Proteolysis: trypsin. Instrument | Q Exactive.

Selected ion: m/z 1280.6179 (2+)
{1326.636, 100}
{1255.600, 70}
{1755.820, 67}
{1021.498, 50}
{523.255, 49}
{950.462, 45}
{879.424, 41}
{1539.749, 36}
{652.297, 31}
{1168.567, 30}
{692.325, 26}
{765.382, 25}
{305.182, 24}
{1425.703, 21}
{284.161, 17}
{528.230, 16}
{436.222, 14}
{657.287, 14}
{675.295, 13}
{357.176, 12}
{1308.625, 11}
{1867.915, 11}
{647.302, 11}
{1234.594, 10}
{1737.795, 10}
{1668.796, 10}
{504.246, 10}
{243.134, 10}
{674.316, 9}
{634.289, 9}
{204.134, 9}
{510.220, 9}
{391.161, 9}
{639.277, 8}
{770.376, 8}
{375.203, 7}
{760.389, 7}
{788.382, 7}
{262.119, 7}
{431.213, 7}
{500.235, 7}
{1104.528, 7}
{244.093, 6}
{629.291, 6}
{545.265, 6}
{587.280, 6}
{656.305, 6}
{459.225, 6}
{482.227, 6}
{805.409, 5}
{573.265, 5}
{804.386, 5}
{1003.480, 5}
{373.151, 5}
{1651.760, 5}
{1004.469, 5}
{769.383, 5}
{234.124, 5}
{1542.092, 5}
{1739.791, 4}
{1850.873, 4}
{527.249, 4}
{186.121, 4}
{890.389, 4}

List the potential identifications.
STLENFLSENVASFAANLESMTGK (very high)

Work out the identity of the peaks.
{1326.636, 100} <y13+>
{1255.600, 70} <y12+>
{1755.820, 67} <y17+>
{1021.498, 50} <unknown>
{523.255, 49} <y5+>
{950.462, 45} <y9+>
{879.424, 41} <y8+>
{1539.749, 36} <unknown>
{652.297, 31} <y6+>
{1168.567, 30} <y11+>
{692.325, 26} <b6+>
{765.382, 25} <y7+>
{305.182, 24} <y3+>
{1425.703, 21} <y14+>
{284.161, 17} <b3-H2O+>
{528.230, 16} <b5-NH3+>
{436.222, 14} <y4+>
{657.287, 14} <unknown>
{675.295, 13} <b6-NH3+>
{357.176, 12} <internal-LEN>
{1308.625, 11} <y13-H2O+>
{1867.915, 11} <unknown>
{647.302, 11} <unknown>
{1234.594, 10} <b11+>
{1737.795, 10} <unknown>
{1668.796, 10} <y16+>
{504.246, 10} <internal-LENF>
{243.134, 10} <internal-LE>
{674.316, 9} <b6-H2O+>
{634.289, 9} <y6-H2O+>
{204.134, 9} <y2+>
{510.220, 9} <unknown>
{391.161, 9} <internal-ENF>
{639.277, 8} <unknown>
{770.376, 8} <y15++>
{375.203, 7} <internal-NFL>
{760.389, 7} <unknown>
{788.382, 7} <b7-NH3+>
{262.119, 7} <internal-NF>
{431.213, 7} <b4+>
{500.235, 7} <unknown>
{1104.528, 7} <unknown>
{244.093, 6} <internal-EN>
{629.291, 6} <unknown>
{545.265, 6} <unknown>
{587.280, 6} <unknown>
{656.305, 6} <unknown>
{459.225, 6} <unknown>
{482.227, 6} <unknown>
{805.409, 5} <b7+>
{573.265, 5} <unknown>
{804.386, 5} <unknown>
{1003.480, 5} <b9-H2O+>
{373.151, 5} <internal-ENF-H2O>
{1651.760, 5} <y16-NH3+>
{1004.469, 5} <unknown>
{769.383, 5} <unknown>
{234.124, 5} <internal-NF-CO>
{1542.092, 5} <unknown>
{1739.791, 4} <unknown>
{1850.873, 4} <unknown>
{527.249, 4} <b5-H2O+>
{186.121, 4} <unknown>
{890.389, 4} <unknown>

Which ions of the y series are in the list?
y2, y3, y4, y5, y6, y7, y8, y9, y11, y12, y13, y14, y15, y16 and y17.

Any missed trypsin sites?
There are none.

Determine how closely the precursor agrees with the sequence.
+1.9 ppm, based on a calculated m/z of 1280.6154.